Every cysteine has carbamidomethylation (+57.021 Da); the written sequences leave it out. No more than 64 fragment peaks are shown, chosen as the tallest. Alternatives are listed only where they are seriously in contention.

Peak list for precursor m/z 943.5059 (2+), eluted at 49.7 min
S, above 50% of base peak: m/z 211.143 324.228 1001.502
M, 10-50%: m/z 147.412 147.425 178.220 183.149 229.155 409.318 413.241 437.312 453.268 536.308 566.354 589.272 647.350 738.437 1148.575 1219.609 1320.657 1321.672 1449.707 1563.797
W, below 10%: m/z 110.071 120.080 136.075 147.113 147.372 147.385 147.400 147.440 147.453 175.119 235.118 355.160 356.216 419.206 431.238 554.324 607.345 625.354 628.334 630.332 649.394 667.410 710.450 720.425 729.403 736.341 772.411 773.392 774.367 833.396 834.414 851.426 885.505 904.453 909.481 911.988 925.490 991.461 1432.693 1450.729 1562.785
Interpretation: LPILETAFPAGEPHPSPL [99%]
Mods: none
Formula: C89H136N20O25
Calculated mass: 1884.9985 Da
Precursor error: -0.7 ppm
Explained intensity: 76%
Precursor neutral mass: 1884.997 Da
Peptide ends: one end was not made by the enzyme
Residues the ladder does not order: L1-P2, A10-E12, P13-H14, P15-S16, P17-L18
Assigned peaks: 110.071 -> imm. H, 120.080 -> imm. F, 183.149 -> a_2, 211.143 -> b_2, 229.155 -> y_2, 235.118 -> internal-PH, 324.228 -> b_3, 355.160 -> internal-PAGE, 356.216 -> internal-ILE, 409.318 -> a_4, 413.241 -> y_4, 419.206 -> internal-PHPS, 437.312 -> b_4, 453.268 -> internal-PILE, 554.324 -> internal-PILET, 566.354 -> b_5, 589.272 -> internal-PAGEPH, 625.354 -> internal-PILETA, 647.350 -> y_6, 649.394 -> b_6-18, 667.410 -> b_6, 710.450 -> a_7, 720.425 -> b_7-18, 738.437 -> b_7, 885.505 -> b_8, 904.453 -> y_9, 1001.502 -> y_10, 1148.575 -> y_11, 1219.609 -> y_12, 1320.657 -> y_13, 1321.672 -> y_13 13C, 1449.707 -> y_14, 1450.729 -> y_14 13C, 1562.785 -> y_15

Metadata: Experimental condition: run type: standard; material: synthetic tryptic peptide pool. The peptide ions were fragmented by HCD; the mass spectrometer was Orbitrap Fusion ETD. The sample consists of synthetic peptides.